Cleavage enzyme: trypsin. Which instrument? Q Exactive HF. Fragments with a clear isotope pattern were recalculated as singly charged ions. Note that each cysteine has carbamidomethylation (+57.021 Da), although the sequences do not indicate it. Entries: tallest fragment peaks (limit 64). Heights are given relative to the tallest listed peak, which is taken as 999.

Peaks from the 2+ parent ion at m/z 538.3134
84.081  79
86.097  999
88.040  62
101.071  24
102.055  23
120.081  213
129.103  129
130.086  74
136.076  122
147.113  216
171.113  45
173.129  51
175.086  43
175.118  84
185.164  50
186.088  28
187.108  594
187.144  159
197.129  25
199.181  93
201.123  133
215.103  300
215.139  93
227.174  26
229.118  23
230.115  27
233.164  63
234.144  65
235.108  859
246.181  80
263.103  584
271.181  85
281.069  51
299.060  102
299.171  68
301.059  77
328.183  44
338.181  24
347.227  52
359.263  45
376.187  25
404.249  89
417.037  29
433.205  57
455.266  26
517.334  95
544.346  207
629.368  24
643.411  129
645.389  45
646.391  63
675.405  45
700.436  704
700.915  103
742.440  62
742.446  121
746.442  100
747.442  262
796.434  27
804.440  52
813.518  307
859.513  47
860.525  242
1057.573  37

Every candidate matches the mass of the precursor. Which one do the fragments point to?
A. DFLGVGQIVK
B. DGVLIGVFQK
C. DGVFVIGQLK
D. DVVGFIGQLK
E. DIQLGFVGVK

Option A: DFLGVGQIVK. How many b and y ions match? 10 for A, 1 for B, 1 for C, 2 for D and 3 for E.

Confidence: 0.99
Annotated peaks:
84.081	Imm-K-NH3
86.097	Imm-L/I
88.040	a1
101.071	Imm-Q
120.081	Imm-F
129.103	y1-H2O
130.086	y1-NH3
147.113	y1
171.113	int(LG)
186.088	int(GQ)
235.108	a2
246.181	y2
263.103	b2
299.171	int(GQI)
359.263	y3
376.187	b3
433.205	b4
544.346	y5
643.411	y6
700.436	y7
813.518	y8